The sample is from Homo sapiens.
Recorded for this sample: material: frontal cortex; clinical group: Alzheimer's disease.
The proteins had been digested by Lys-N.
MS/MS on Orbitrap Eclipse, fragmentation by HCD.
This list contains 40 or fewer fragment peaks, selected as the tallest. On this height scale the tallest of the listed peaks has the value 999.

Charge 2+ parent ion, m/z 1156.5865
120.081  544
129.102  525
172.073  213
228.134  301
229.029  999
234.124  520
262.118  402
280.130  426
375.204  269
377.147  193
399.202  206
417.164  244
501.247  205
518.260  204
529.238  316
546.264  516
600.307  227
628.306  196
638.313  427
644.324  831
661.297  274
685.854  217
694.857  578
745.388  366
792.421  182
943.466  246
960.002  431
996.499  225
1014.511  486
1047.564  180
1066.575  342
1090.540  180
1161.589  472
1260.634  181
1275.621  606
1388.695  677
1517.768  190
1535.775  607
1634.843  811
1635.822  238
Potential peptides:
#1 KVEGTEPTTAFNLFVGNLNFN (90%)
Modifications: none | Calculated monoisotopic mass: 2311.1485 Da | From protein: Nucleolin (NCL, P19338) | Residues: 297-317 | Species: Homo sapiens | Neutral mass: 2311.158 Da | Stretches of unproven order: K1-E6, P7-T9, G16-L18
Peaks accounted for:
120.081  544 <immonium F>
129.102  525 <?>
172.073  213 <int(GN)>
228.134  301 <int(NL)>
229.029  999 <?>
234.124  520 <?>
262.118  402 <y2-H2O>
280.130  426 <y2>
375.204  269 <int(FNL)>
377.147  193 <y3-NH3>
399.202  206 <?>
417.164  244 <int(EGTE)>
501.247  205 <?>
518.260  204 <int(PTTAF)>
529.238  316 <?>
546.264  516 <?>
600.307  227 <?>
628.306  196 <?>
638.313  427 <b12 2+>
644.324  831 <b6>
661.297  274 <y6-NH3>
685.854  217 <b13-H2O 2+>
694.857  578 <b13 2+>
745.388  366 <?>
792.421  182 <?>
943.466  246 <b9>
960.002  431 <b18 2+>
996.499  225 <b10-H2O>
1014.511  486 <b10>
1047.564  180 <?>
1066.575  342 <?>
1090.540  180 <b20 2+>
1161.589  472 <b11>
1260.634  181 <?>
1275.621  606 <b12>
1388.695  677 <b13>
1517.768  190 <b14-H2O>
1535.775  607 <b14>
1634.843  811 <b15>
1635.822  238 <?>